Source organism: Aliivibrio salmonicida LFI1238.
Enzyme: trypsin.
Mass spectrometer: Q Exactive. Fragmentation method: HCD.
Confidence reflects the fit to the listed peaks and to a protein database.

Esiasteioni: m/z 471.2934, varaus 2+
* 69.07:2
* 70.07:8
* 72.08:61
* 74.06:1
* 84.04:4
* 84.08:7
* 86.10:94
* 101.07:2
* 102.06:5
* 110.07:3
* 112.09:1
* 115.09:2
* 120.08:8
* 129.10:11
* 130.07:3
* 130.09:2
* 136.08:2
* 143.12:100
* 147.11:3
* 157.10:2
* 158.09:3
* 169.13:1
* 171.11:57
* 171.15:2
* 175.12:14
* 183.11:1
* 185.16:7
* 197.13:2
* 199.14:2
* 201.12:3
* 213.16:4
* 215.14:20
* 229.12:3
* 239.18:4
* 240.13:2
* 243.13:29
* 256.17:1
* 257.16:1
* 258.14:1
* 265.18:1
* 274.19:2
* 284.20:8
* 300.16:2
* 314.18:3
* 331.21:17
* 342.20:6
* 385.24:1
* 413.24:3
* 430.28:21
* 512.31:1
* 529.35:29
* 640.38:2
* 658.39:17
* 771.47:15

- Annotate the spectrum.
  y1 = 175.12 | y2 = 274.19 | y3 = 331.21 | y4 = 430.28 | y5 = 529.35 | y5++ = 265.18 | y6 = 658.39 | y7 = 771.47 | b2 = 171.11 | b3 = 284.20 | b4 = 413.24 | b5 = 512.31 | y1-NH3 = 158.09 | y2-NH3 = 257.16 | y3-NH3 = 314.18 | y6-H2O = 640.38 | a2 = 143.12 | a4 = 385.24 | int VG-CO = 129.10 | int VG = 157.10 | int VV-CO = 171.15 | int VL-CO = 185.16 | int VV = 199.14 | int EV-CO = 201.12 | int VL = 213.16 | int LE-CO = 215.14 | int EV = 229.12 | int LE = 243.13 | int VVG = 256.17 | int VLE = 342.20 | immonium V = 72.08 | immonium E-H2O = 84.04 | immonium L/I = 86.10 | immonium E = 102.06 | immonium R-NH3 = 112.09

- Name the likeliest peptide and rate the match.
  AVLEVVGVR
Confidence: 99%
Alternatives: none

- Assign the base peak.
  The m/z 143.12 peak is a2, meaning the first 2 residues (AV), charge 1+, minus CO.